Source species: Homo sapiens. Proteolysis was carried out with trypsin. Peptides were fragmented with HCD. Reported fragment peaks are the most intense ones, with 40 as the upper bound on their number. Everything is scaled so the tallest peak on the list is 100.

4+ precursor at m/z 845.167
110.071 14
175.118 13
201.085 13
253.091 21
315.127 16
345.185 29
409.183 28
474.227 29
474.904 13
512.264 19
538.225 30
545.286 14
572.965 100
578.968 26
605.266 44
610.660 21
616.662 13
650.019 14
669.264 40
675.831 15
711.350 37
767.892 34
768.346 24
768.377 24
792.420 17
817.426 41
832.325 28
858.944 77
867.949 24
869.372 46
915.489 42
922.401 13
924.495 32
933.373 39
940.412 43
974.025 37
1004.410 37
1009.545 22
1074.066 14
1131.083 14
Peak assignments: 110.07 is Imm-H, 175.12 is y1, 201.09 is int. AE, 253.09 is b2, 315.13 is int. AEN, 345.19 is y3-CH4SO, 409.18 is y3, 474.23 is y4-CH4SO, 512.26 is b13^3+, 538.23 is y4, 545.29 is b14^3+, 578.97 is b15^3+, 605.27 is y5-CH4SO, 616.66 is b16^3+, 669.26 is y5, 675.83 is b11^2+, 711.35 is b12^2+, 767.89 is b13^2+, 817.43 is b14^2+, 832.33 is y6, 858.94 is b15-H2O^2+, 867.95 is b15^2+, 869.37 is y7-CH4SO, 915.49 is b16-H2O^2+, 924.50 is b16^2+, 933.37 is y7, 940.41 is y8-CH4SO, 974.03 is b17^2+, 1004.41 is y8, 1009.55 is b18^2+, 1074.07 is b19^2+, 1131.08 is b20^2+
Proposed peptide: HDLINQLQHNHALVTLVAENLATYMESM[Oxidation]R - 99%
Modified residues: oxidation on M28
Share of listed intensity explained: 80%
Bond coverage: 18 of 28
Protein match: Ubiquitin carboxyl-terminal hydrolase 9X (USP9X, Q93008)
Precursor neutral mass: 3376.639 Da
Order not shown by the fragments: H1-D2, L3-H11, S27-M28